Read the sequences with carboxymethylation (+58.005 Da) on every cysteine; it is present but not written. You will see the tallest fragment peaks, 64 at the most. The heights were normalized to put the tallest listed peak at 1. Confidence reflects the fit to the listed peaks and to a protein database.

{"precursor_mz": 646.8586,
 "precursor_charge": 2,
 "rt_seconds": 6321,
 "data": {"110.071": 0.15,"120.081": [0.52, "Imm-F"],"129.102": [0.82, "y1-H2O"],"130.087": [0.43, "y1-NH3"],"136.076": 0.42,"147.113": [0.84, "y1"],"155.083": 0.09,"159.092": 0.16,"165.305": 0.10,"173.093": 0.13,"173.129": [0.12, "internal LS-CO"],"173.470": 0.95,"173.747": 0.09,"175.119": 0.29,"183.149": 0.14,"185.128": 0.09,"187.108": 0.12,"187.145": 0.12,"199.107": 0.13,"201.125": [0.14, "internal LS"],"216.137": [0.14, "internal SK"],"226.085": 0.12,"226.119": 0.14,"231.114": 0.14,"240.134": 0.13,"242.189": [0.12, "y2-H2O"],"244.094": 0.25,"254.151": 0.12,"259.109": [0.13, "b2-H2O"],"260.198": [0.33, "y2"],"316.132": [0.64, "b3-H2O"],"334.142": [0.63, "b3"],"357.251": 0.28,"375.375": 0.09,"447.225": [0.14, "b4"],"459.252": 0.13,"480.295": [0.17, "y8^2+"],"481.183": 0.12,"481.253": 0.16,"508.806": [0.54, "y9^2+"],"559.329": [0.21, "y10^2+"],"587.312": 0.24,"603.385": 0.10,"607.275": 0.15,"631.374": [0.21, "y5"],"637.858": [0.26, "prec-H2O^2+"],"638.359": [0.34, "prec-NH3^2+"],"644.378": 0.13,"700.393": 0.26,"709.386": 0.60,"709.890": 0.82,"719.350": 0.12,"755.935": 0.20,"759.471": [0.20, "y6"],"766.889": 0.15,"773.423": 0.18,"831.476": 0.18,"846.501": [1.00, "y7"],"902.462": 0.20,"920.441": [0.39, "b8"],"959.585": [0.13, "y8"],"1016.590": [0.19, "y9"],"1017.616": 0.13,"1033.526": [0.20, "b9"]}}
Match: [+27.9949]-FTGLSKEELLK
Assignment confidence: probable, 90%
Next best: none close
Monoisotopic mass: 1291.7024 Da
Mass error: +0.2 ppm
Share of listed intensity explained: 52%
Backbone bonds with an ion: 9 of 10
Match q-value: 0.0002
From protein: Amino acid transporter heavy chain SLC3A2 (SLC3A2, P08195)
Protein positions: 161-171
Order not shown by the fragments: none

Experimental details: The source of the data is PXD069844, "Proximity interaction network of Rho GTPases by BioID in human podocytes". The specimen is from Homo sapiens. Experimental condition: material: immortalized podocytes, streptavidin pulldown; treatment: BioID bait Cdc42; genotype: wild type. Proteins were proteolysed with trypsin. Instrument = Orbitrap Fusion.